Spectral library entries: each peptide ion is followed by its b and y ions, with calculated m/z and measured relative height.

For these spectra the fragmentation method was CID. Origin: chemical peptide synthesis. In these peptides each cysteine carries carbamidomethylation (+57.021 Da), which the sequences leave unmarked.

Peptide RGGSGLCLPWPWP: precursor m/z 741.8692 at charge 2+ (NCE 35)
214.130=0.01 "b2"
271.151=0.01 "b3"
302.150=0.01 "y2"
358.183=0.01 "b4"
399.203=0.22 "y3"
401.205=0.01 "b8(2+)"
415.205=0.01 "b5"
528.289=0.02 "b6"
542.771=0.01 "b10(2+)"
585.282=0.01 "y4"
591.298=0.10 "b11(2+)"
682.335=0.14 "y5"
684.338=1.00 "b12(2+)"
688.320=0.05 "b7"
795.419=0.02 "y6"
801.404=0.15 "b8"
898.456=0.01 "b9"
955.449=0.01 "y7"
1068.534=0.01 "y8"
1084.536=0.53 "b10"
1125.555=0.01 "y9"
1181.588=0.01 "b11"
1212.587=0.01 "y10"
1269.609=0.01 "y11"
1367.668=0.03 "b12"

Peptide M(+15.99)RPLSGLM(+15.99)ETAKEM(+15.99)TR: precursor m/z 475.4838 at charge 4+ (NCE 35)
152.576=0.01 "b2(2+)"
175.119=0.02 "y1"
201.102=0.02 "b3(2+)"
212.105=0.07 "y3(2+)"
227.451=0.02 "y5(3+)"
251.130=0.01 "y6(3+)"
257.644=0.03 "b4(2+)"
276.167=0.03 "y2"
301.160=0.15 "b5(2+)"
304.144=0.05 "b2"
329.671=0.07 "b6(2+)"
340.673=0.05 "y5(2+)"
376.192=0.05 "y6(2+)"
376.839=0.17 "y9(3+)"
386.213=0.25 "b7(2+)"
401.197=0.03 "b3"
414.534=0.11 "y10(3+)"
423.202=0.05 "y3"
426.716=0.17 "y7(2+)"
433.541=0.20 "y11(3+)"
459.730=1.00 "b8(2+)"
462.551=0.46 "y12(3+)"
491.237=0.24 "y8(2+)"
492.911=0.04 "b13(3+)"
500.246=0.01 "y13(3+)"
514.281=0.19 "b4"
524.252=0.06 "b9(2+)"
532.597=0.09 "y14(3+)"
541.923=0.03 "b14(3+)"
552.245=0.03 "y4"
564.755=1.00 "y9(2+)"
584.631=0.02 "y15(3+)"
601.313=0.15 "b5"
610.294=0.03 "b11(2+)"
621.297=0.18 "y10(2+)"
649.808=0.40 "y11(2+)"
658.334=0.17 "b6"
674.342=0.03 "b12(2+)"
680.340=0.01 "y5"
693.324=0.28 "y12(2+)"
751.377=0.01 "y6"
771.418=0.06 "b7"
798.392=0.01 "y14(2+)"
812.381=0.01 "b14(2+)"
852.424=0.01 "y7"
862.904=0.01 "b15(2+)"
876.443=0.01 "y15(2+)"
918.454=0.01 "b8"
1148.544=0.01 "b10"

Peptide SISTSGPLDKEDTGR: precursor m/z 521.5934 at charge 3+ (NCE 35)
167.098=0.01 "y3(2+)"
175.119=0.01 "y1"
201.123=0.07 "b2"
232.140=0.01 "y2"
288.155=0.01 "b3"
289.132=0.01 "y5(2+)"
333.188=0.01 "y3"
353.180=0.01 "y6(2+)"
389.203=0.01 "b4"
410.693=0.01 "y7(2+)"
448.215=0.01 "y4"
467.235=0.01 "y8(2+)"
476.235=0.01 "b5"
493.761=0.01 "b10(2+)"
515.762=0.06 "y9(2+)"
533.257=0.01 "b6"
544.273=0.05 "y10(2+)"
558.283=0.01 "b11(2+)"
577.258=0.01 "y5"
587.789=0.03 "y11(2+)"
615.796=0.01 "b12(2+)"
630.309=0.01 "b7"
638.312=0.07 "y12(2+)"
666.320=0.01 "b13(2+)"
681.828=1.00 "y13(2+)"
694.831=0.01 "b14(2+)"
705.353=0.01 "y6"
738.370=0.01 "y14(2+)"
743.393=0.01 "b8"
858.420=0.01 "b9"
933.464=0.01 "y8"
1030.516=0.01 "y9"

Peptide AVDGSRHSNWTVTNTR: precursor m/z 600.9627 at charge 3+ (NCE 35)
171.113=0.02 "b2"
175.119=0.01 "y1"
246.132=0.01 "y4(2+)"
276.167=0.04 "y2"
286.140=0.05 "b3"
295.666=0.01 "y5(2+)"
343.161=0.02 "b4"
346.190=0.02 "y6(2+)"
362.180=0.06 "b7(2+)"
390.210=0.13 "y3"
405.696=0.13 "b8(2+)"
430.193=0.03 "b5"
439.230=0.07 "y7(2+)"
462.718=0.46 "b9(2+)"
491.257=0.75 "y4"
496.251=0.03 "y8(2+)"
539.767=0.10 "y9(2+)"
555.757=0.47 "b10(2+)"
586.294=0.22 "b6"
590.326=0.88 "y5"
606.281=0.06 "b11(2+)"
608.297=0.02 "y10(2+)"
655.815=0.21 "b12(2+)"
686.347=0.09 "y11(2+)"
691.373=1.00 "y6"
706.339=0.07 "b13(2+)"
723.353=0.21 "b7"
729.863=0.09 "y12(2+)"
758.374=0.70 "y13(2+)"
763.361=0.05 "b14(2+)"
810.385=0.11 "b8"
813.885=0.04 "b15(2+)"
865.422=0.04 "y15(2+)"
877.453=0.36 "y7"
924.428=0.12 "b9"
991.496=0.09 "y8"
1078.528=0.04 "y9"
1110.508=0.02 "b10"
1211.555=0.01 "b11"
1215.587=0.01 "y10"

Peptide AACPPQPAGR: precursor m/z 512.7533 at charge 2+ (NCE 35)
175.119=0.01 "y1"
232.140=0.01 "y2"
264.648=0.01 "y5(2+)"
303.112=0.42 "b3"
303.178=0.42 "y3"
313.174=0.03 "y6(2+)"
361.701=0.61 "y7(2+)"
400.165=0.19 "b4"
400.230=0.19 "y4"
441.716=0.83 "y8(2+)"
477.235=0.01 "y9(2+)"
497.218=0.01 "b5"
528.289=0.01 "y5"
625.276=0.18 "b6"
625.342=0.18 "y6"
722.329=1.00 "b7"
722.394=1.00 "y7"
793.366=0.01 "b8"
850.388=0.01 "b9"
882.425=0.01 "y8"

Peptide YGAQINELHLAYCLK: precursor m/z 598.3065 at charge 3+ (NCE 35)
221.092=0.15 "b2"
260.197=0.01 "y2"
292.129=0.10 "b3"
292.149=0.10 "y4(2+)"
384.210=0.01 "y6(2+)"
420.188=0.11 "b4"
420.228=0.11 "y3"
452.739=0.08 "y7(2+)"
509.281=0.22 "y8(2+)"
513.754=0.09 "b9(2+)"
533.272=0.07 "b5"
570.296=0.05 "b10(2+)"
573.802=0.07 "y9(2+)"
583.291=0.08 "y4"
605.814=0.01 "b11(2+)"
630.824=0.63 "y10(2+)"
647.315=0.01 "b6"
654.328=0.10 "y5"
687.346=1.00 "b12(2+)"
687.366=1.00 "y11(2+)"
751.395=0.58 "y12(2+)"
767.361=0.12 "b13(2+)"
767.412=0.12 "y6"
776.357=0.04 "b7"
786.914=0.75 "y13(2+)"
815.424=0.93 "y14(2+)"
889.441=0.02 "b8"
904.471=0.05 "y7"
1017.555=0.01 "y8"
1026.500=0.01 "b9"
1146.598=0.01 "y9"
1210.621=0.01 "b11"
1260.641=0.01 "y10"
1373.685=0.01 "b12"
1373.725=0.01 "y11"

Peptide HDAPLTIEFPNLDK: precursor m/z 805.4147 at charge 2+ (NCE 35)
253.093=0.17 "b2"
262.140=0.02 "y2"
324.130=0.16 "b3"
374.703=0.02 "b7(2+)"
375.224=0.02 "y3"
421.183=0.01 "b4"
439.224=0.01 "b8(2+)"
488.261=0.01 "y8(2+)"
489.267=0.01 "y4"
534.267=0.07 "b5"
538.785=0.01 "y9(2+)"
561.285=0.02 "b10(2+)"
586.320=0.29 "y5"
595.327=0.01 "y10(2+)"
618.306=0.01 "b11(2+)"
635.315=0.05 "b6"
643.853=0.04 "y11(2+)"
674.848=0.03 "b12(2+)"
679.372=0.06 "y12(2+)"
732.362=0.02 "b13(2+)"
733.388=0.30 "y6"
748.399=0.15 "b7"
862.430=0.22 "y7"
877.441=0.20 "b8"
975.515=0.16 "y8"
1024.510=0.29 "b9"
1076.562=0.18 "y9"
1121.563=0.01 "b10"
1189.646=0.04 "y10"
1235.605=0.04 "b11"
1286.699=1.00 "y11"
1348.690=0.08 "b12"
1357.736=0.52 "y12"
1463.717=0.11 "b13"
1472.763=0.18 "y13"

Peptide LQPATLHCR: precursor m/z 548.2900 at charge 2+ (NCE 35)
175.119=0.01 "y1"
242.150=0.16 "b2"
293.150=0.01 "y4(2+)"
335.150=0.03 "y2"
339.203=0.01 "b3"
343.674=0.01 "y5(2+)"
379.192=0.01 "y6(2+)"
381.219=0.01 "b7(2+)"
410.240=0.01 "b4"
427.719=1.00 "y7(2+)"
472.209=0.04 "y3"
491.748=0.02 "y8(2+)"
511.287=0.22 "b5"
585.293=0.02 "y4"
624.372=0.01 "b6"
686.340=0.04 "y5"
757.377=0.02 "y6"
761.430=0.01 "b7"
854.430=0.79 "y7"
921.461=0.01 "b8"
982.489=0.01 "y8"

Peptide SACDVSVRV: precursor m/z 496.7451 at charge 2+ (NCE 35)
159.076=0.03 "b2"
274.187=0.17 "y2"
280.182=0.01 "y5(2+)"
319.107=0.06 "b3"
373.256=0.10 "y3"
417.711=1.00 "y7(2+)"
434.134=0.07 "b4"
438.206=0.54 "b8(2+)"
453.229=0.03 "y8(2+)"
460.288=0.46 "y4"
533.202=0.17 "b5"
559.356=0.13 "y5"
620.234=0.04 "b6"
674.383=0.25 "y6"
719.303=0.03 "b7"
834.414=0.16 "y7"
875.404=0.03 "b8"
905.451=0.01 "y8"

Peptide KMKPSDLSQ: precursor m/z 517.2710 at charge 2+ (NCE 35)
147.076=0.09 "y1"
234.108=0.20 "y2"
243.149=0.14 "b4(2+)"
260.143=0.07 "b2"
344.178=0.01 "b6(2+)"
347.193=0.01 "y3"
388.238=0.08 "b3"
400.720=0.02 "b7(2+)"
444.236=0.17 "b8(2+)"
453.223=0.06 "y8(2+)"
462.219=0.03 "y4"
485.290=0.22 "b4"
549.251=0.05 "y5"
572.323=0.01 "b5"
646.304=0.03 "y6"
687.349=0.01 "b6"
774.399=0.10 "y7"
800.433=0.28 "b7"
887.466=1.00 "b8"
905.440=0.01 "y8"

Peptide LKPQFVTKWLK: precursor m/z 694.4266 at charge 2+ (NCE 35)
242.186=0.03 "b2"
260.197=0.01 "y2"
338.213=0.01 "y5(2+)"
339.239=0.01 "b3"
357.221=0.01 "b6(2+)"
446.276=0.02 "y3"
461.281=0.01 "y7(2+)"
467.298=0.01 "b4"
471.792=0.02 "b8(2+)"
525.311=0.01 "y8(2+)"
564.832=0.06 "b9(2+)"
573.837=1.00 "y9(2+)"
574.371=1.00 "y4"
614.366=0.01 "b5"
621.374=0.06 "b10(2+)"
637.885=0.03 "y10(2+)"
675.419=0.03 "y5"
713.434=0.01 "b6"
774.487=0.03 "y6"
814.482=0.01 "b7"
921.556=0.07 "y7"
942.577=0.03 "b8"
1049.614=0.01 "y8"
1128.656=0.03 "b9"
1146.667=0.32 "y9"
1241.740=0.03 "b10"

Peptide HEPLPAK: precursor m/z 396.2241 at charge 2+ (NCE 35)
147.113=0.10 "y1"
239.126=0.08 "b4(2+)"
263.173=0.06 "y5(2+)"
267.109=0.63 "b2"
287.653=0.03 "b5(2+)"
315.203=0.28 "y3"
323.171=0.05 "b6(2+)"
327.695=0.05 "y6(2+)"
364.162=0.18 "b3"
428.287=0.17 "y4"
477.246=0.18 "b4"
525.340=1.00 "y5"
574.298=0.02 "b5"
645.336=0.29 "b6"
654.382=0.18 "y6"